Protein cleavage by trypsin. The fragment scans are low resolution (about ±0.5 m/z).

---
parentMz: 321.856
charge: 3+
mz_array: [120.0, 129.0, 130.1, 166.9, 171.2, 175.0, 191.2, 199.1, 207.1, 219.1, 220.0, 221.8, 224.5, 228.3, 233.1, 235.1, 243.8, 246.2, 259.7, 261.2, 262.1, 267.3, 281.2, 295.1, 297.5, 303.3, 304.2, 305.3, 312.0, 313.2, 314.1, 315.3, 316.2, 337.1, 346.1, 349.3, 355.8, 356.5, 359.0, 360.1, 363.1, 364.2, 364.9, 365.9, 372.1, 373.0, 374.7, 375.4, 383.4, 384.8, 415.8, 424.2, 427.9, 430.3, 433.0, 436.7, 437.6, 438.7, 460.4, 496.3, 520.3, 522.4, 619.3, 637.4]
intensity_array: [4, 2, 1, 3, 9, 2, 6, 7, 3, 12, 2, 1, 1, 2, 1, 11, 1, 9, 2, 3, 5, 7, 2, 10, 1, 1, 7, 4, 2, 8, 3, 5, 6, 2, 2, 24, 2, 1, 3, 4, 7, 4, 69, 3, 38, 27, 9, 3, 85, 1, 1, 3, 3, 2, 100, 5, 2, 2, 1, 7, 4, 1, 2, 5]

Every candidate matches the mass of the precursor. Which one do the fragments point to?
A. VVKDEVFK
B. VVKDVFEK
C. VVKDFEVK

C, which is VVKDFEVK.

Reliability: very high, 99%
Assignments: y7^2 = 433.0 | y6^2 = 383.4 | b5^2 = 295.1 | y2 = 246.2 | a2 = 171.2 | b2 = 199.1 | y5 = 637.4 | imm F = 120.0